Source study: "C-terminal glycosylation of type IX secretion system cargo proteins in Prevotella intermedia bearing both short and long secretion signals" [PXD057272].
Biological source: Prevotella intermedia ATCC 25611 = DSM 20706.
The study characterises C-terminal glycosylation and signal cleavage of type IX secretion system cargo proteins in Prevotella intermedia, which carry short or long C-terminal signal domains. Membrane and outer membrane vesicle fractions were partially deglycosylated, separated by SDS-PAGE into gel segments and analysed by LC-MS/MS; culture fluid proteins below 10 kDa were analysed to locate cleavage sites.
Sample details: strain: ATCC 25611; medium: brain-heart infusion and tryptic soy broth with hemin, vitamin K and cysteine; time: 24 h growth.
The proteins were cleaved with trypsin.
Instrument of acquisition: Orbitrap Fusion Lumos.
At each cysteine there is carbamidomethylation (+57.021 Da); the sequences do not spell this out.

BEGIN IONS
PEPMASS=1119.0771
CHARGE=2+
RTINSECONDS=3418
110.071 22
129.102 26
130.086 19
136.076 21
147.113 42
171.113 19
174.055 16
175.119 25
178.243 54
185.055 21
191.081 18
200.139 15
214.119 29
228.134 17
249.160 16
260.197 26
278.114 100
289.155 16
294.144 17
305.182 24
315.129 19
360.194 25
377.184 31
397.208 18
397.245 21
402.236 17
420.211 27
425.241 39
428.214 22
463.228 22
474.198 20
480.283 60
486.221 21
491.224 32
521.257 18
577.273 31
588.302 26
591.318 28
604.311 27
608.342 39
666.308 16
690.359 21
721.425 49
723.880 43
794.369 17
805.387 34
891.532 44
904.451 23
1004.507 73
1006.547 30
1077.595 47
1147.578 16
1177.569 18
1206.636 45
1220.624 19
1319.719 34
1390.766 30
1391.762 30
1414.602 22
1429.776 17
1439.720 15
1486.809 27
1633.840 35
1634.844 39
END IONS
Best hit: SW[+3.9949]VNINEALEADAVIQGYIK (confidence 85%)
Modified residues: oxidation to kynurenine on W2; Elemental formula: C100H157N25O33; Calculated mass: 2236.1376 Da; Precursor error: +0.9 ppm; Explained intensity: 54%; Residues whose order the peaks leave open: S1-W2, N6-E7, A13-V14, G17-Y18
Marked peaks: y1-H2O 129.102, y1-NH3 130.086, imm Y 136.076, y1 147.113, int. AV 171.113, int. NI-CO 200.139, int. VN 214.119, int. NI 228.134, y2 260.197, b2 278.114, int. NEA 315.129, b3 377.184, int. INEA 428.214, a4 463.228, b4-NH3 474.198, y4 480.283, b4 491.224, y5-NH3 591.318, b5 604.311, y5 608.342, y6 721.425, y8 891.532, y9 1006.547, y10 1077.595, y11 1206.636, y12 1319.719, y13 1390.766, y13 13C 1391.762, y15 1633.840, y15 13C 1634.844